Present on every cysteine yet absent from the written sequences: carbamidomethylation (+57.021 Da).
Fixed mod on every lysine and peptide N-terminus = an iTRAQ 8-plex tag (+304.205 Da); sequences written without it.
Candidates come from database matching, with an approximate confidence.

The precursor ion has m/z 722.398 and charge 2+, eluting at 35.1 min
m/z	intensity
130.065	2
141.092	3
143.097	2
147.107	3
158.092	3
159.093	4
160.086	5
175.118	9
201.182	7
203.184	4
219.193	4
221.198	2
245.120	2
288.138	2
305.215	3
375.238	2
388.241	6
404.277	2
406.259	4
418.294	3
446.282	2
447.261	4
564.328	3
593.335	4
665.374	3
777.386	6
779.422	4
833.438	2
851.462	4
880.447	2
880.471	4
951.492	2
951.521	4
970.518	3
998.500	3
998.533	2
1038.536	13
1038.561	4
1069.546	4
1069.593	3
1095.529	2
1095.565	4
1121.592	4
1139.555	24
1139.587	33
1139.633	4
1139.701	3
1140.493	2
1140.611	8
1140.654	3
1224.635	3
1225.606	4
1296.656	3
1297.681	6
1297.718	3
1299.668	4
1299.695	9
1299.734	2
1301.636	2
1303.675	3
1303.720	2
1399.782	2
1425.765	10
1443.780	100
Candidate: TSATWFALSR
Posterior probability: 0.99
Calculated monoisotopic mass: 1442.7825 Da
Matched intensity: 43%
Cleavages seen: 8 of 9
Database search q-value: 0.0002
Source protein: Sodium/potassium-transporting ATPase subunit alpha-1 (Atp1a1, Q8VDN2)
Taxon: Mus musculus
Stretches of unproven order: L8-S9
Peaks accounted for:
- 1443.780: prec
- 1038.536: y9
- 175.118: y1
- 779.422: y6
- 880.471: y7
- 159.093: Imm-W
- 593.335: y5
- 406.259: b1
- 851.462: b5
- 1069.546: b7
- 564.328: b3
- 665.374: b4
- 158.092: y1-NH3
- 951.492: y8
- 833.438: b5-H2O
- 998.533: b6
- 375.238: y3

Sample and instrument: The material is from Mus musculus. Recorded for this sample: material: cultured fibroblast cells; time: 24 h treatment; medium: DMEM with 10% fetal bovine serum; mixed in run: normal NIH-3T3 and Ras-transformed NIH-3T3 cells treated with vehicle (DMSO), geldanamycin, PU-H71 or pochoxime A. Enzyme used for proteolysis: trypsin. The instrument in this experiment was TripleTOF 5600.